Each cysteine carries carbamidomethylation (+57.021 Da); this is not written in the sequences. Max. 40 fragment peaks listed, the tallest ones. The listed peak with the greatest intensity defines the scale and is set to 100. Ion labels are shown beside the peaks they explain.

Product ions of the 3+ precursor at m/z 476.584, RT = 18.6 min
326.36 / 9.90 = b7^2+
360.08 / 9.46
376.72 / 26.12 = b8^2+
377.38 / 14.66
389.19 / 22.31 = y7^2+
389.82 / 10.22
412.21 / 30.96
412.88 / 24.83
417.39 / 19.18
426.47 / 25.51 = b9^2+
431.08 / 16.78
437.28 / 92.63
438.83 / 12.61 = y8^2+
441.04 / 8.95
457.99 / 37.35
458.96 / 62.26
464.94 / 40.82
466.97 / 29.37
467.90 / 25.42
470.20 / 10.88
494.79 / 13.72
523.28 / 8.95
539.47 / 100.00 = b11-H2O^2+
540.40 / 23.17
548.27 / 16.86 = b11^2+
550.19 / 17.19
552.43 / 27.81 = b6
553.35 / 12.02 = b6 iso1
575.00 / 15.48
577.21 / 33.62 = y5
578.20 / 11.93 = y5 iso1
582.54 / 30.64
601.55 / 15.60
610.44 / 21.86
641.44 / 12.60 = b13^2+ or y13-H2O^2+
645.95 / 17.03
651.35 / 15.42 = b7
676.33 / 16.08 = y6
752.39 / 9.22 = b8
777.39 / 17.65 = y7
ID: KTGPPAVTVEDADK
Confidence: fairly high
PTMs: none; Molecular formula: C61H102N16O23; Monoisotopic mass: 1426.7304 Da; Intensity explained: 38%; Order taken from the database: K1-A6, E10-D11, A12-K14

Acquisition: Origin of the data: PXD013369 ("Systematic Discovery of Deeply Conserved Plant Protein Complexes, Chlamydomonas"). Species: Chlamydomonas reinhardtii. The sample: run type: fraction series; material: whole cells; fraction: 50. Enzymatic digestion was performed using trypsin. Fragmentation used: CID. Fragment tolerance: 0.5 m/z.